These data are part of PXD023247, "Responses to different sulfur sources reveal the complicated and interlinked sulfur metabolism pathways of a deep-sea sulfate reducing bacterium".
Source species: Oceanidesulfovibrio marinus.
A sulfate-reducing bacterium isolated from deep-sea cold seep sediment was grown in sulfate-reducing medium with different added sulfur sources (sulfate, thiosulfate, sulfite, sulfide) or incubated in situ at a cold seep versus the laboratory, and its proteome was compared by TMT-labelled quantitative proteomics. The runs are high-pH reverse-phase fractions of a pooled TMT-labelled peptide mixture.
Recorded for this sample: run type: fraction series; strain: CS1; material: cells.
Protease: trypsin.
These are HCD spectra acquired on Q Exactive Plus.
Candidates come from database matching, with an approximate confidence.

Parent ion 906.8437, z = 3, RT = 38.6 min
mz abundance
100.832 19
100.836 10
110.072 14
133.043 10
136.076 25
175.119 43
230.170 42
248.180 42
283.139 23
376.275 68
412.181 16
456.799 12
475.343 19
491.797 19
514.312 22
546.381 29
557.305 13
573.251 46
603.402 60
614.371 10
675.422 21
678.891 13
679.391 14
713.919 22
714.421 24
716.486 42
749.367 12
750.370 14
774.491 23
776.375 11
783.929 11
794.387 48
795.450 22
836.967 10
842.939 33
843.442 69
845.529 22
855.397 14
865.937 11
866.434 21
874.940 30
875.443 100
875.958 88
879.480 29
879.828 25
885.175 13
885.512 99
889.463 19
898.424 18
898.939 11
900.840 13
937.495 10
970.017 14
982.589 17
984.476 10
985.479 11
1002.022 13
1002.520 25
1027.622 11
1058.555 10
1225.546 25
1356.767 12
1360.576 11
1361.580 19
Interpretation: [+229.1629]-K[+229.1629]LPDDLSAQYM[+15.9949]HEIGGLK[+229.1629] (99%)
Mods: a TMT 6/10/11-plex tag on the N-terminus, a TMT 6/10/11-plex tag on K1, oxidation on M11 and a TMT 6/10/11-plex tag on K18 | Calculated mass: 2717.5031 Da | Mass error: +2.3 ppm | Matched intensity: 39% | Bonds covered: 11 of 17 | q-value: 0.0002 | Source protein: Uncharacterized protein (DQK91_19975, A0A6P1ZBJ6) | Protein's organism: Oceanidesulfovibrio marinus | Stretches of unproven order: K1-D4, L6-S7, A8-Q9, G16-L17
Marked peaks: 110.072 H immonium, 136.076 Y immonium, 230.170 whole tag, 376.275 y1, 456.799 b4++, 491.797 y7++, 514.312 b5++, 546.381 y3, 603.402 y4, 614.371 b7++, 713.919 b9++, 714.421 b9++ M+1, 716.486 y5, 795.450 b10++, 845.529 y6, 885.512 prec-CH4SO+++, 900.840 prec-H2O+++, 937.495 b12++, 982.589 y7, 1002.022 b13++, 1002.520 b13++ M+1, 1027.622 b5, 1058.555 b14++